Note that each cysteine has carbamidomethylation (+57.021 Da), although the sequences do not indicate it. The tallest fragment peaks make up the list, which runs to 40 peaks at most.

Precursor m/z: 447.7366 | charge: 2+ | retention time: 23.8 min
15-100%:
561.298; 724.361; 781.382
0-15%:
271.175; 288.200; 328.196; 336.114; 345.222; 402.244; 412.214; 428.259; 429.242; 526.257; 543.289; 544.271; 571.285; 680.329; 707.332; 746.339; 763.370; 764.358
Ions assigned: y2 +LR = 288.200, y3 +G = 345.222, y5 +DT = 561.298, y6 +Y = 724.361, y7 +G = 781.382, y2-NH3 = 271.175, y3-NH3 = 328.196, y4-H2O = 428.259, y4-NH3 = 429.242, y5-H2O = 543.289, y5-NH3 = 544.271, y6-NH3 = 707.332, y7-H2O = 763.370, y7-NH3 = 764.358
Peptide: LGYDTGLR, 99%
Calculated monoisotopic mass: 893.4607 Da; Precursor mass error: -2.3 ppm; Share of listed intensity explained: 95%; Bonds covered: 5 of 7; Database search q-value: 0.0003; Species: Caulobacter vibrioides; Precursor neutral mass: 893.459 Da

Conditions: Origin (species): Caulobacter vibrioides NA1000. Recorded for this sample: strain: NA1000; medium: PYE. The protease used was trypsin. Analysis was carried out on timsTOF Pro.